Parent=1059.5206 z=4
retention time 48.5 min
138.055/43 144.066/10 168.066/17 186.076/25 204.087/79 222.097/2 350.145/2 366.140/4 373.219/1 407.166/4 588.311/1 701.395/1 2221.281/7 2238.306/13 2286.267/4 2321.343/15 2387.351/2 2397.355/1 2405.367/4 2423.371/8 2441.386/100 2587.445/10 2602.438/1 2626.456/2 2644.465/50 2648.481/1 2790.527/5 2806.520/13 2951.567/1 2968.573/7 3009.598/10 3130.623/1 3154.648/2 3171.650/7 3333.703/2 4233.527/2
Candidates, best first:
1. [+304.2071]-GK[+304.2071]ANSTGTLVITNPTR with an N-glycan of about 1997 Da, composition not settled - 0.90
Measured neutral mass: 4234.053 Da
Peak identities:
2441.386	Y1
204.087	ox HexNAc
2644.465	Y2
138.055	ox HexNAc fragment
186.076	ox HexNAc-H2O
168.066	ox HexNAc-2H2O
2806.520	Y3
2238.306	Y0
2587.445	Y1+Fuc
144.066	ox HexNAc fragment
2968.573	Y4
2790.527	Y2+Fuc
366.140	ox HexHexNAc
701.395	y6
3130.623	Y5
373.219	y3
588.311	y5

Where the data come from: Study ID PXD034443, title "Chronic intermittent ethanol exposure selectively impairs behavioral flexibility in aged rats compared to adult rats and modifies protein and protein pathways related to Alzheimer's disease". This sample is of Rattus norvegicus origin. The sample was digested using trypsin. The mass spectrometer was Q Exactive HF.